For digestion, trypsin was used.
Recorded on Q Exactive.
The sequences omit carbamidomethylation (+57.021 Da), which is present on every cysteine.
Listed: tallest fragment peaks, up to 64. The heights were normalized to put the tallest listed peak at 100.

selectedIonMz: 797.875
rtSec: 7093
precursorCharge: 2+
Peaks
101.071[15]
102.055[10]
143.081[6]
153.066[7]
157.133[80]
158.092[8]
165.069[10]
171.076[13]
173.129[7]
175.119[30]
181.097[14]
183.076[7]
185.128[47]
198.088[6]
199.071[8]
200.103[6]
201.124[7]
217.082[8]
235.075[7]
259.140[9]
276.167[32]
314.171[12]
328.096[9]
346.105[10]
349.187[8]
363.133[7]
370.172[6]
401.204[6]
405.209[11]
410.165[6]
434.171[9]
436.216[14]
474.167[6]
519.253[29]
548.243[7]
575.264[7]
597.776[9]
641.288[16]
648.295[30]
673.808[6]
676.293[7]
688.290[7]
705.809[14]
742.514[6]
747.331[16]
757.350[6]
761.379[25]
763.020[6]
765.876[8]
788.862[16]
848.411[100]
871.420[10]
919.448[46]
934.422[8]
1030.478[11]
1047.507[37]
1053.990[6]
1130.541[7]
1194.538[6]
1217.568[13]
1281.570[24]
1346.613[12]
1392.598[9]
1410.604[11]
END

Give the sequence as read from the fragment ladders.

Given a precursor m/z of 797.875 and a charge of 2+, the neutral mass equals 1593.735 Da.

y series (read from the C-terminus; start 19.018, water plus a proton):
y1 175.119: +156.101 = R
y2 276.167: +101.048 = T
y3 405.209: +129.042 = E
y4 519.253: +114.044 = N
y5 648.295: +129.042 = E
y6 761.379: +113.084 = L/I
y7 848.411: +87.032 = S
y8 919.448: +71.037 = A
y9 1047.507: +128.059 = Q
y10 1194.538: +147.031 = M(+15.99)
y11 1281.570: +87.032 = S
y12 1410.604: +129.034 = E
From: last y ion; to: whole peptide (MH+); difference: 184.14 = possibly A + L/I (order not shown)

Beginning at a proton (1.007), read the b ions from the N-terminus:
b2 185.128: +184.121 = possibly A + L/I (order not shown)
b3 314.171: +129.043 = E
b4 401.204: +87.033 = S
b5 548.243: +147.039 = M(+15.99)
b6 676.293: +128.050 = Q
b7 747.331: +71.038 = A

These steps get as far as (184.121 Da)ESM[Oxidation]QASLENETR, leaving the gaps open. Any L could be I.

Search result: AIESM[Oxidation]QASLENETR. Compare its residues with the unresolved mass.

184.121 Da is AI, whose residues add up to 184.121.
Calculated mass 1593.730 Da; observed 1593.735 Da.

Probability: 0.99
Explained peaks: 175.119 y1 | 276.167 y2 | 405.209 y3 | 519.253 y4 | 648.295 y5 | 761.379 y6 | 848.411 y7 | 919.448 y8 | 1047.507 y9 | 1194.538 y10 | 597.776 y10^2 | 1281.570 y11 | 641.288 y11^2 | 1410.604 y12 | 705.809 y12^2 | 185.128 b2 | 314.171 b3 | 401.204 b4 | 548.243 b5 | 676.293 b6 | 747.331 b7 | 158.092 y1-NH3 | 259.140 y2-NH3 | 1030.478 y9-NH3 | 1130.541 y10-CH4SO | 1217.568 y11-CH4SO | 1346.613 y12-CH4SO | 1392.598 y12-H2O | 673.808 y12-CH4SO^2 | 157.133 a2 | 765.876 precursor-CH4SO^2 | 788.862 precursor-H2O^2 | 173.129 int(SL-CO) | 199.071 int(ES-H2O) | 200.103 int(QA) | 201.124 int(SL) | 217.082 int(ES) | 235.075 int(SM[Oxidation]) | 363.133 int(SM[Oxidation]Q) | 434.171 int(SM[Oxidation]QA) | 101.071 imm. Q | 102.055 imm. E